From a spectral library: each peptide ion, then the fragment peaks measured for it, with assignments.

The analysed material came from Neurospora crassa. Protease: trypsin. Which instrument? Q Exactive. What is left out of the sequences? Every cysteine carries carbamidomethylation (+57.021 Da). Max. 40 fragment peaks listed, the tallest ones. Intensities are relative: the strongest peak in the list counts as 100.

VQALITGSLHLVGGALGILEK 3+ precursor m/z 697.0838
{110.072, 40} (imm H)
{117.103, 53}
{120.081, 75}
{129.103, 40} (y1-H2O)
{130.087, 24} (y1-NH3)
{136.076, 31}
{147.113, 32} (y1)
{157.134, 11} (int AL-CO)
{159.092, 14}
{173.130, 12}
{175.120, 12}
{184.074, 68}
{185.129, 21} (int AL)
{194.082, 16}
{199.108, 17}
{199.181, 19} (int LI-CO)
{211.108, 37} (b2-NH3)
{215.140, 17} (int IT)
{226.119, 14}
{227.103, 27}
{227.176, 11} (int LI)
{228.135, 100} (b2)
{243.134, 12} (int LE)
{251.151, 14} (int LH)
{258.146, 23} (y2-H2O)
{276.155, 18} (y2)
{299.172, 65} (b3)
{389.241, 27} (y3)
{485.310, 30}
{496.253, 11}
{559.345, 15} (y5)
{609.338, 17}
{782.963, 13} (y16²⁺)
{793.462, 15}
{857.514, 32} (y9)
{910.474, 11}
{956.583, 32} (y10)
{1057.551, 12}
{1069.668, 18} (y11)
{1206.724, 15} (y12)
Certainty: 99%

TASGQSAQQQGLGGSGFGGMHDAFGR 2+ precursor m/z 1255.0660
{100.503, 9}
{121.634, 10}
{129.103, 14}
{145.062, 13} (int SG)
{173.092, 15} (b2)
{175.119, 45} (y1)
{232.141, 71} (y2)
{235.117, 10}
{273.120, 16} (int SGQ)
{299.135, 13} (b4-H2O)
{337.236, 11}
{341.453, 9}
{368.156, 13}
{379.208, 55} (y3)
{420.229, 10}
{431.190, 11}
{445.203, 10} (b5)
{450.191, 11}
{450.247, 99} (y4)
{565.273, 65} (y5)
{585.261, 12} (b7-H2O)
{604.723, 10}
{702.331, 61} (y6)
{947.414, 79} (y9)
{1046.524, 12}
{1094.480, 13} (y10)
{1151.503, 16} (y11)
{1190.669, 17}
{1238.553, 20} (y12)
{1295.570, 20} (y13)
{1352.582, 100} (y14)
{1353.566, 23}
{1522.693, 69} (y16)
{1523.669, 37}
{1633.677, 13}
{1650.732, 13} (y17)
{1651.689, 16}
Certainty: 99%